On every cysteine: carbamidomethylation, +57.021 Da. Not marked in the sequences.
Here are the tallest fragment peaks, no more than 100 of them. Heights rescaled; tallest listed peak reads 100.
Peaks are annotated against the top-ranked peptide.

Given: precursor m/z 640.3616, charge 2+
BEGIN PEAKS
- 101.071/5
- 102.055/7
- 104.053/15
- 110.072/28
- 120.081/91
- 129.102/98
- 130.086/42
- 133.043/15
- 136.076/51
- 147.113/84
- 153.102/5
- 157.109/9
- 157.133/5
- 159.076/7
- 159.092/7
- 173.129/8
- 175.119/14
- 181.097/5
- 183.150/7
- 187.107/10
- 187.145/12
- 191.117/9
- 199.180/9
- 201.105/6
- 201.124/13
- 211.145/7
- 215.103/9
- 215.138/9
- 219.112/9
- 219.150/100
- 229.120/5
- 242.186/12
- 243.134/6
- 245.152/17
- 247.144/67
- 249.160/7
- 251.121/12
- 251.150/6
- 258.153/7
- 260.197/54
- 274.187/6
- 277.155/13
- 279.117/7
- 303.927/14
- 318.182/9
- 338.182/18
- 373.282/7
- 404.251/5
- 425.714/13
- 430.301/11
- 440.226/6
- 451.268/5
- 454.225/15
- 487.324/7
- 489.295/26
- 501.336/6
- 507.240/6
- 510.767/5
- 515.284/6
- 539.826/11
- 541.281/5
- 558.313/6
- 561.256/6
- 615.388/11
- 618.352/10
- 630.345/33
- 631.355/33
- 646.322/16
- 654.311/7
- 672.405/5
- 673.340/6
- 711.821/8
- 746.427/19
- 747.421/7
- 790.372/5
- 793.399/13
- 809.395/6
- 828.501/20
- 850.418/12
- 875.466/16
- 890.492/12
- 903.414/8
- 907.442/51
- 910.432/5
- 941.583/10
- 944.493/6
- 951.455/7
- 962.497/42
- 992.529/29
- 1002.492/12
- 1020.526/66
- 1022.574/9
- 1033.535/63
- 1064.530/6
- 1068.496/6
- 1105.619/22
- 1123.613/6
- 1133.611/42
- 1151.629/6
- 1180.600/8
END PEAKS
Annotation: 147.11 = y1, 260.20 = y2, 373.28 = y3, 430.30 = y4, 487.32 = y5, 1022.57 = y10, 1123.61 = y11, 258.15 = b2, 793.40 = b7, 850.42 = b8, 425.71 = b8 2+, 907.44 = b9, 454.23 = b9 2+, 1020.53 = b10, 510.77 = b10 2+, 1133.61 = b11, 129.10 = y1-H2O, 130.09 = y1-NH3, 242.19 = y2-H2O, 338.18 = b3-NH3, 992.53 = a10, 1105.62 = a11, 631.36 = precursor-H2O 2+, 120.08 = imm F, 136.08 = imm Y
Possible identities:
#1 RTPFGAYGGLLK (confident, 99%)
Modifications: none
Formula: C60H94N16O15
Calculated monoisotopic mass: 1278.7085 Da
Intensity explained: 46%
Bond coverage: 7 of 11
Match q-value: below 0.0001
Source protein: 3-ketoacyl-CoA thiolase, mitochondrial (Acaa2, Q8BWT1)
Residues: 14-25
Organism: Mus musculus

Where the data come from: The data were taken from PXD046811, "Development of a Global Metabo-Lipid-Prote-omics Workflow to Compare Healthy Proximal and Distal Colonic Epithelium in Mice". The sample was obtained from Mus musculus. Recorded for this sample: genotype: wild type; health: healthy. The peptides come from proteins digested with trypsin. Acquired on Q Exactive HF-X with HCD.